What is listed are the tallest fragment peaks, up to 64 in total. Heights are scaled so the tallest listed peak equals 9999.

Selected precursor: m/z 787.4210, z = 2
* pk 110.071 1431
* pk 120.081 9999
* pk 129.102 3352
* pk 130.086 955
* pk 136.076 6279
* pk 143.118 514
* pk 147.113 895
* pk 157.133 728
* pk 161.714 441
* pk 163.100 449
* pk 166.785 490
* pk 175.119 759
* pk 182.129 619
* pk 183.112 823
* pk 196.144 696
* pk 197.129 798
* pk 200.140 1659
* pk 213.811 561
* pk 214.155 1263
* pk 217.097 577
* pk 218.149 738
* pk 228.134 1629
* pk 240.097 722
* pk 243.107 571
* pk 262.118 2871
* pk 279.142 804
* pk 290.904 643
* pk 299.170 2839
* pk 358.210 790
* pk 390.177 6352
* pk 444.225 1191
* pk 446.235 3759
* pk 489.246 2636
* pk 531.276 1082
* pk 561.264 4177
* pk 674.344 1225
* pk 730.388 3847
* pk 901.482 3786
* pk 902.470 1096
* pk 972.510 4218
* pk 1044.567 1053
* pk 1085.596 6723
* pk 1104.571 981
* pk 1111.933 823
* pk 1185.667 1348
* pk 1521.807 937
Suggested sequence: FNQVIANLIDGGNAK, probability 99%
Modified residues: none | Share of listed intensity explained: 65% | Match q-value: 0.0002 | Protein: Flagellar hook-associated protein 2 (fliD, P96786) | Protein positions: 605-619 | Taxon: Helicobacter pylori | Measured neutral mass: 1572.827 Da | Residues the ladder does not order: F1-N2, N7-L8, G11-N13
Fragment annotation:
y1+ 147.11
y2+ 218.15
y5+ 446.24
y6+ 561.26
y7+ 674.34
y9+ 901.48
y10+ 972.51
y11+ 1085.60
b2+ 262.12
b3+ 390.18
b4+ 489.25
y1-H2O+ 129.10
y1-NH3+ 130.09
y2-H2O+ 200.14
internal QV 228.13
internal NQ 243.11
internal IAN 299.17
imm F 120.08

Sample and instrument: Experimental condition: organism: Helicobacter pylori. The enzyme used for digestion was trypsin.